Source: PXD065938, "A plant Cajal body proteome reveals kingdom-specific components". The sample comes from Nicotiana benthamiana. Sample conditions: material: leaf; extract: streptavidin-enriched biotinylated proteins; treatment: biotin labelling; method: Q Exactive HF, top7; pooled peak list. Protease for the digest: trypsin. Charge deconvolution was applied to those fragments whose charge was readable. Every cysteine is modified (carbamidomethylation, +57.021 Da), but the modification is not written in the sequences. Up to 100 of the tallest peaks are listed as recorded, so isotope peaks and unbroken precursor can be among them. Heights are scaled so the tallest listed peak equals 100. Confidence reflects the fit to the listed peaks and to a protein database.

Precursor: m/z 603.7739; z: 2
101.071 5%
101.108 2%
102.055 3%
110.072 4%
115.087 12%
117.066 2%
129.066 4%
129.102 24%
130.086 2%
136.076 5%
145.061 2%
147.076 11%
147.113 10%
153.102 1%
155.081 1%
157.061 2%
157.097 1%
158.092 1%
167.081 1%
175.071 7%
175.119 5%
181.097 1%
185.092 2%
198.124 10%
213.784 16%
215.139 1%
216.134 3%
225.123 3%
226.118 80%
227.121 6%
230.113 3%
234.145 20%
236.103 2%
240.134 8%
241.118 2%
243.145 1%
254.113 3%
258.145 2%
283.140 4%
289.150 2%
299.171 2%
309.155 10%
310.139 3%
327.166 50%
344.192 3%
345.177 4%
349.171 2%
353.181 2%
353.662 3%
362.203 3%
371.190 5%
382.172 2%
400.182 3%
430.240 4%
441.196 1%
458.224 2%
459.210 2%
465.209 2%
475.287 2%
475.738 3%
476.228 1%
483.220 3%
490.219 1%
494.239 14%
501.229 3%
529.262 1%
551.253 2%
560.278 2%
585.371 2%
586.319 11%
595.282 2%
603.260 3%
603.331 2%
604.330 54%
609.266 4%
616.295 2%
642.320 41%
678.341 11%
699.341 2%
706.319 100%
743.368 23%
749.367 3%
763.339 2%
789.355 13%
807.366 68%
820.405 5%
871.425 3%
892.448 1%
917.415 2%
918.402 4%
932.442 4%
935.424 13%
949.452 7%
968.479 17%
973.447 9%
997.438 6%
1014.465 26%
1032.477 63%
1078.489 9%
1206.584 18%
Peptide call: SSPQTPDTAM(ox)R (confident, 99%)
Mods: oxidation on M10
Chemical formula: C47H79N15O20S
Theoretical neutral mass: 1205.5347 Da
Error: -1.2 ppm
Bond coverage: 7 of 10
Protein: ATP-dependent Clp protease proteolytic subunit (LOC104244219, A0A1U7Y432)
Neutral mass: 1205.533 Da
Termini: one end was not made by the enzyme
Stretches of unproven order: T8-M10
Peak assignments: [(175.119, "y1"), (494.239, "y4"), (609.266, "y5"), (706.319, "y6"), (353.662, "y6 2+"), (807.366, "y7"), (935.424, "y8"), (1032.477, "y9"), (175.071, "b2"), (400.182, "b4"), (501.229, "b5"), (158.092, "y1-NH3"), (430.240, "y4-CH4SO"), (476.228, "y4-H2O"), (642.320, "y6-CH4SO"), (743.368, "y7-CH4SO"), (789.355, "y7-H2O"), (871.425, "y8-CH4SO"), (917.415, "y8-H2O"), (918.402, "y8-NH3"), (459.210, "y8-H2O 2+"), (968.479, "y9-CH4SO"), (1014.465, "y9-H2O"), (551.253, "y10-H2O 2+"), (157.061, "b2-H2O"), (254.113, "b3-H2O"), (382.172, "b4-H2O"), (483.220, "b5-H2O"), (147.076, "a2"), (157.097, "int(SP-CO)"), (167.081, "int(SP-H2O)"), (185.092, "int(SP)"), (198.124, "int(PQ-CO)"), (226.118, "int(PQ)"), (230.113, "int(QT)"), (309.155, "int(PQT-H2O)"), (327.166, "int(PQT)"), (101.071, "immonium Q"), (227.121, "int(PQ) M+1")]